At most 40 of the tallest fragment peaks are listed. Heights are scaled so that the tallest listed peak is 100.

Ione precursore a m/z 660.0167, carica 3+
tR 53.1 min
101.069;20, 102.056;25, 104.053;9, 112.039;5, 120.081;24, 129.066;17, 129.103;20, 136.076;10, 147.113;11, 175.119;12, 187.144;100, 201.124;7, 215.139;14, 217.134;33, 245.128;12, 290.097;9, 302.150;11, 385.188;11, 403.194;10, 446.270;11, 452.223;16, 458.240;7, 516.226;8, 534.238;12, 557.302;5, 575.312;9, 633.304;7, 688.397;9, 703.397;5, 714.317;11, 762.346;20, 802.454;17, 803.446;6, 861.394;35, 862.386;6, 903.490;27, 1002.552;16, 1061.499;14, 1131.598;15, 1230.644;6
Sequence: TLPFGTMVEVTNLENGKK
Match probability: 99%
Competing matches: none in contention
PTMs: none
Chemical formula: C87H144N22O28S
Matched intensity: 65%
Cleavages seen: 9 of 17
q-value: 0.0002
Peak labels:
102.06 → imm(E)
104.05 → imm(M)
120.08 → imm(F)
129.10 → y1-H2O
147.11 → y1
187.14 → a2
201.12 → int(VT)
215.14 → b2
217.13 → int(PF-CO)
245.13 → int(PF)
302.15 → int(PFG)
403.19 → int(PFGT)
446.27 → y4
534.24 → int(PFGTM)
557.30 → y5-H2O
575.31 → y5
633.30 → int(PFGTMV)
688.40 → y6
802.45 → y7
903.49 → y8
1002.55 → y9
1131.60 → y10

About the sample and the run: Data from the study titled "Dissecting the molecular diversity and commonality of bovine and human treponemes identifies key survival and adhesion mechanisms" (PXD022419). Sample conditions: organism: Treponema pedis; material: cell pellet. The enzyme used for digestion was trypsin. Spectra were acquired on Q Exactive.